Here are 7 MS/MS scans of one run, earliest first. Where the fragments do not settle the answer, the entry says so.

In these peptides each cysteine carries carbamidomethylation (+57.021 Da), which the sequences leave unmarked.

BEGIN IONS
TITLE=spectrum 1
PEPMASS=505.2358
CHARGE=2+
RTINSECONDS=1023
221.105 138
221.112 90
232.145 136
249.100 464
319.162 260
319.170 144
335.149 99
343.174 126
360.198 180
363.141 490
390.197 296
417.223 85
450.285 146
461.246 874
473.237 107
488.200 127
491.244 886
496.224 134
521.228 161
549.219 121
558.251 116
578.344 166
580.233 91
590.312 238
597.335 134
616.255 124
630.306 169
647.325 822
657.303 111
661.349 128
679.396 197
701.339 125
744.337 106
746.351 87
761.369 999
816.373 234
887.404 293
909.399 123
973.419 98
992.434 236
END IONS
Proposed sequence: QHD(-h2o)WTQGR (confidence 90%)
Mods: dehydration on D3
Precursor error: +4.4 ppm
Bond coverage: 4 of 7
Order taken from the database: Q1-H2, Q6-R8
Ions assigned: 249.10 is b2-NH3 | 335.15 is a3 | 343.17 is y3-NH3 | 360.20 is y3 | 363.14 is b3 | 461.25 is y4 | 496.22 is p-H2O 2+ | 521.23 is a4 | 549.22 is b4 | 647.33 is y5 | 744.34 is y6

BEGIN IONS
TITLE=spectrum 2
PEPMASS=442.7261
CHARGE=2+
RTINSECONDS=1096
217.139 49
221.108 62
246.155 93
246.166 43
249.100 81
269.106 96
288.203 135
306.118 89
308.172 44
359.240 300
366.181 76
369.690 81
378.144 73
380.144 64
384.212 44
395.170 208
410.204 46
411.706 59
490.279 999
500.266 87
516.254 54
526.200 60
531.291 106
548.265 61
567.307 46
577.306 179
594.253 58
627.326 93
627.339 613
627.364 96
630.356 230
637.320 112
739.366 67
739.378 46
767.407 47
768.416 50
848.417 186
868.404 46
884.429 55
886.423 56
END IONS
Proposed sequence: (fo)-TQHMIAR (confidence 85%) / none of these (confidence 15%)
Mods: formylation on the N-terminus
Precursor error: +4.8 ppm
Bond coverage: 4 of 6
Order taken from the database: T1-Q2, A6-R7
Ions assigned: 246.16 is y2 | 269.11 is internal HM | 359.24 is y3 | 369.69 is y6-NH3 2+ | 378.14 is b3-NH3 | 395.17 is b3 | 490.28 is y4 | 526.20 is b4 | 627.34 is y5

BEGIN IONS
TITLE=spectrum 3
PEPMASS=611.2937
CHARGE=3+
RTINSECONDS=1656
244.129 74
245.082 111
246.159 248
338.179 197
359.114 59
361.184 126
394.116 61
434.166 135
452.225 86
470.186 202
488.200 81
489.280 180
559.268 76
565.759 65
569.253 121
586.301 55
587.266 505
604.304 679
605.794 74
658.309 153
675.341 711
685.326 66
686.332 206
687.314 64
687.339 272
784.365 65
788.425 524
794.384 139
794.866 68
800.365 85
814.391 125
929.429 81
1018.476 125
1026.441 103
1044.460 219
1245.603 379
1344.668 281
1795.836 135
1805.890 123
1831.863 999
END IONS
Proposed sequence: (fo)-SEDNIVKDDLADKDAR (confidence 80%) / S(fo)EDNIVKDDLADKDAR (confidence 5%) / none of these (confidence 15%)
The site of the modification is ambiguous.
Ions assigned under the best match: 244.13 is internal KD | 246.16 is y2 | 338.18 is y6 2+ | 361.18 is y3 | 452.23 is y8 2+ | 489.28 is y4 | 586.30 is y5-H2O | 604.30 is y5 | 605.79 is b11-H2O 2+ | 658.31 is y6-NH3 | 675.34 is y6 | 788.43 is y7 | 814.39 is b7 | 929.43 is b8 | 1018.48 is y9 | 1026.44 is b9-H2O | 1044.46 is b9 | 1831.86 is p

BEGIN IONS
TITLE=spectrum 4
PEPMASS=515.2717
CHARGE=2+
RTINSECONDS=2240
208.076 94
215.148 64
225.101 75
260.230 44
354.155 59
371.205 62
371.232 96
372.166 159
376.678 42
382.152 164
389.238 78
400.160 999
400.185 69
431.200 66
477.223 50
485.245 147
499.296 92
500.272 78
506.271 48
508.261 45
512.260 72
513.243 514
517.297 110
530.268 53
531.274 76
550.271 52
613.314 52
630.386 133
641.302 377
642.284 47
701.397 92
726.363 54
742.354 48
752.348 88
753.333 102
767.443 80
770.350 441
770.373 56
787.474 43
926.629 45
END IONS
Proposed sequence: (fo)-FSHIQEIK (confidence 85%) / FS(fo)HIQEIK (confidence 5%)
The site of the modification is ambiguous.
Mods: formylation on the N-terminus
Precursor error: -0.2 ppm
Bond coverage: 5 of 7
Order taken from the database: F1-S2, I7-K8
Ions assigned under the best match: 371.23 is y3-H2O | 372.17 is a3 | 382.15 is b3-H2O | 389.24 is y3 | 400.16 is b3 | 500.27 is y4-NH3 | 506.27 is p-H2O 2+ | 513.24 is b4 | 517.30 is y4 | 630.39 is y5 | 641.30 is b5 | 742.35 is a6 | 767.44 is y6 | 770.35 is b6

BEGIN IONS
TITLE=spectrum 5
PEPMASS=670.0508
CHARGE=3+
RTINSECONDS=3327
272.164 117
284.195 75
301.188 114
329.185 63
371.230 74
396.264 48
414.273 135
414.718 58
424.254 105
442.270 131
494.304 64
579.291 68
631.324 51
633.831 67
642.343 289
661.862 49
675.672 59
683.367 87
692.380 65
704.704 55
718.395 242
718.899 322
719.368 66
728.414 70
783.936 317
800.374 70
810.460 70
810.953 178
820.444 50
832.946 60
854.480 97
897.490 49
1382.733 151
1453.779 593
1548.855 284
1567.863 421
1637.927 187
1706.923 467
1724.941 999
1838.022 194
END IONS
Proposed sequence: GLISALAAPVLE(me)ED(me)RNRR (confidence 10%) / GLISALAAPVLEE(me)D(me)RNRR (confidence 10%) / GLISALAAPVLE(me)E(me)DRNRR (confidence 5%) / none of these (confidence 75%)
The site of the modification is ambiguous.
Ions assigned under the best match: 284.20 is b3 | 301.19 is y4 2+ | 371.23 is b4 | 414.27 is a5 | 424.25 is b5-H2O | 442.27 is b5 | 683.37 is y11-NH3 2+ | 718.40 is y12-H2O 2+ | 718.90 is y12-H2O 2+ isotope | 783.94 is y13 2+ | 810.46 is y14-H2O 2+ | 810.95 is y14-NH3 2+ | 1382.73 is y11 | 1453.78 is y12 | 1548.86 is y13-H2O | 1637.93 is y14 | 1706.92 is y15-H2O | 1724.94 is y15 | 1838.02 is y16

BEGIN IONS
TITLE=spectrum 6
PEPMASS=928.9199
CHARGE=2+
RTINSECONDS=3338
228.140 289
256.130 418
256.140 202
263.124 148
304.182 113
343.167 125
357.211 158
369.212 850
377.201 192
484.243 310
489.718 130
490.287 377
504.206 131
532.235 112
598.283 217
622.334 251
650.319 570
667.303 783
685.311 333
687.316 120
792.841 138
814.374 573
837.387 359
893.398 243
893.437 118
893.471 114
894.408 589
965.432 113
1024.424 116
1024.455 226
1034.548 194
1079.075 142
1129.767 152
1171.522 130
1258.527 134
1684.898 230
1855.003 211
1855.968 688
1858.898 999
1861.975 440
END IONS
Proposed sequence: (fo)-GAVLDNSFMGSNCTVEK (confidence 40%) / none of these (confidence 60%)
Ions assigned: 256.13 is b3 | 357.21 is y3-H2O | 369.21 is b4 | 484.24 is b5 | 598.28 is b6 | 667.30 is b7-H2O | 685.31 is b7 | 792.84 is y14-NH3 2+ | 814.37 is b8-H2O | 837.39 is y7 | 894.41 is y8

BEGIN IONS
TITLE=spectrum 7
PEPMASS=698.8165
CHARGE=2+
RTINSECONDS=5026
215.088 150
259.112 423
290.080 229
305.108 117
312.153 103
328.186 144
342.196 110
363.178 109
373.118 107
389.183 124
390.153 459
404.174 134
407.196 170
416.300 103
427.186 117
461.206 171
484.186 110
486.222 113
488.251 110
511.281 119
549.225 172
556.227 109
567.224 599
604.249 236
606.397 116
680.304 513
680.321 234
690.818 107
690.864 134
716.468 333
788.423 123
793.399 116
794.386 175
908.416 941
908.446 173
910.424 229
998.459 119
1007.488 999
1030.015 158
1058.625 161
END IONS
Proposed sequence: (fo)-MVMVDLLCEMK (confidence 90%)
Mods: formylation on the N-terminus
Precursor error: -6.1 ppm
Bond coverage: 7 of 10
Order taken from the database: M1-V2, E9-K11
Ions assigned: 259.11 is b2 | 290.08 is internal CE | 328.19 is internal VDL | 389.18 is y3-H2O | 390.15 is b3 | 407.20 is y3 | 549.23 is y4-H2O | 567.22 is y4 | 604.25 is b5 | 680.30 is y5 | 793.40 is y6 | 908.42 is y7 | 1007.49 is y8

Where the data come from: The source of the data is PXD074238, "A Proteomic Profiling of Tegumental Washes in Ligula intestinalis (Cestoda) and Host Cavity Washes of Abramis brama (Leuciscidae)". Sample details: extract: PBS wash with protease inhibitors. Digest: trypsin. Recorded on timsTOF Pro.